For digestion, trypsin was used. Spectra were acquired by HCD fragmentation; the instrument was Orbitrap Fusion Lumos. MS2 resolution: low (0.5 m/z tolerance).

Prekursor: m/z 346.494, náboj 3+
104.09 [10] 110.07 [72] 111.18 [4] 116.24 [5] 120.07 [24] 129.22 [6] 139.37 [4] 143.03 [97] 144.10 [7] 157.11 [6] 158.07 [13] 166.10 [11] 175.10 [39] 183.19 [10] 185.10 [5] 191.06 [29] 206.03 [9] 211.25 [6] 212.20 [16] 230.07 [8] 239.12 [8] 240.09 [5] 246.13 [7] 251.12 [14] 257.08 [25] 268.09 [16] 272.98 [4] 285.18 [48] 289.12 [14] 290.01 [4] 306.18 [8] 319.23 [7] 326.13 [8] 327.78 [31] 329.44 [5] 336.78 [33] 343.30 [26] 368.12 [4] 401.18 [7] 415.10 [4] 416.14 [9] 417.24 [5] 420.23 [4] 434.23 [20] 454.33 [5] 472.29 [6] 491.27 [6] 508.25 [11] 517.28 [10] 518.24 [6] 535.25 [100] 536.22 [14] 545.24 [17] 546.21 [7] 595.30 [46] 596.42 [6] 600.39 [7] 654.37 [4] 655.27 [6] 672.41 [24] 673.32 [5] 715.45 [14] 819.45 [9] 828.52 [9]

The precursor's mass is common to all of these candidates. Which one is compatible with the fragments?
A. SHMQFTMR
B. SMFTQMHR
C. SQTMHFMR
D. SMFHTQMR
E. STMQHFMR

D, i.e. SMFHTQMR. Looking at matched b and y ions, we get 2 for A, 5 for B, 2 for C, 8 for D and 2 for E.

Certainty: 0.99
Annotation: y4 (535.25) | immonium H (110.07) | y1 (175.10) | y5++ (336.78) | y5-H2O++ (327.78) | a2 (191.06) | immonium F (120.07) | y5 (672.41) | y3 (434.23) | y4 iso1 (536.22) | y2-NH3 (289.12) | y1-NH3 (158.07) | immonium M (104.09) | y4-H2O (517.28) | y3-H2O (416.14) | y6 (819.45) | y2 (306.18) | y1-H2O (157.11) | y5 iso1 (673.32)